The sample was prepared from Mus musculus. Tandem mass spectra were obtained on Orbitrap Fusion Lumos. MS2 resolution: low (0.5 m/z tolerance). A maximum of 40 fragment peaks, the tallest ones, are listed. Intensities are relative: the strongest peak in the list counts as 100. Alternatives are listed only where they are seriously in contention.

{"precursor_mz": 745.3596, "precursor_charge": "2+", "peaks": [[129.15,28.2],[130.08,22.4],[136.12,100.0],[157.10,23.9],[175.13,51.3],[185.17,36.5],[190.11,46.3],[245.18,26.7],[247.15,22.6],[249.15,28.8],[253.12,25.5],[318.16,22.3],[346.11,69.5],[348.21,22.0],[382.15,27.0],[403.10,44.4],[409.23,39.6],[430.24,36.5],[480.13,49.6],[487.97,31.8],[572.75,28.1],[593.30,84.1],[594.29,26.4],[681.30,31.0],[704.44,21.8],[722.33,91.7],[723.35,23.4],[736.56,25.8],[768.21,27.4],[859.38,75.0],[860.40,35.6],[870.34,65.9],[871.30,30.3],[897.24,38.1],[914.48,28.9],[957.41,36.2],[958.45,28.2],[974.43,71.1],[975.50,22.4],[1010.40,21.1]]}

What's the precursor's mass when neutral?
Multiplying (m/z − 1.00728) by 2 gives a neutral mass of 1488.705 Da.

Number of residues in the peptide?
Peptide length = 13 residues.

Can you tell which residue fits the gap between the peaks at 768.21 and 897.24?
The spacing of 129.03 matches glutamate (E), whose residue mass is 129.04.

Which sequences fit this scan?
(-nh3)-QYAGLDHELAFSR
Confidence: 0.99

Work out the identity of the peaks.
175.13 = y1; 409.23 = y3; 480.13 = y4; 593.30 = y5; 722.33 = y6; 859.38 = y7; 430.24 = y7 2+; 974.43 = y8; 487.97 = y8 2+; 572.75 = y10 2+; 346.11 = b3; 403.10 = b4; 768.21 = b7; 897.24 = b8; 1010.40 = b9; 157.10 = y1-H2O; 247.15 = a2; 318.16 = a3; 736.56 = precursor-H2O 2+; 136.12 = imm Y; 594.29 = y5 iso1; 723.35 = y6 iso1; 860.40 = y7 iso1; 975.50 = y8 iso1

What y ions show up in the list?
y1, y3, y4, y5, y6, y7, y8 and y10.

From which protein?
Sigma non-opioid intracellular receptor 1 (Sigmar1, O55242), residues 48 to 60.